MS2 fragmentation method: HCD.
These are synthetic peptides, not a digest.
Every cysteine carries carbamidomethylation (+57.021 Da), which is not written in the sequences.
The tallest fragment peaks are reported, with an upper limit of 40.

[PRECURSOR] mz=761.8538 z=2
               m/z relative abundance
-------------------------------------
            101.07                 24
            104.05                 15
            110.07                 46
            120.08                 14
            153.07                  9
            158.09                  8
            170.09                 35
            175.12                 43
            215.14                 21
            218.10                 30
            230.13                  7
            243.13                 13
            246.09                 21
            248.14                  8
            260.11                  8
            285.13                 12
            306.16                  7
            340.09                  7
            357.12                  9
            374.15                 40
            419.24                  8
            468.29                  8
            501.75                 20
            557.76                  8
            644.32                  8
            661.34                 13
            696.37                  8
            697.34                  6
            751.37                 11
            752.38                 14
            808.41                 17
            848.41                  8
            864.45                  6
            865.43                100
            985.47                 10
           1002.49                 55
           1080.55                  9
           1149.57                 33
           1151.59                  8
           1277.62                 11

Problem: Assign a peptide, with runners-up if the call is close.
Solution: NMQFHGFNQLMR
Probability correct: 99%
Not ruled out: none close

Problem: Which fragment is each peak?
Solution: y1 (175.12), y2 (306.16), y3 (419.24), y5 (661.34), y6 (808.41), y7 (865.43), y8 (1002.49), y8++ (501.75), y9 (1149.57), y10 (1277.62), b2 (246.09), b3 (374.15), y1-NH3 (158.09), y5-NH3 (644.32), y7-NH3 (848.41), y8-NH3 (985.47), b3-NH3 (357.12), a2 (218.10), MQ internal (260.11), FH internal (285.13), immonium Q (101.07), immonium M (104.05), immonium H (110.07), immonium F (120.08)

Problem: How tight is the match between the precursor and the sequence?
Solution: Against the calculated m/z of 761.8557, the error is -2.5 ppm.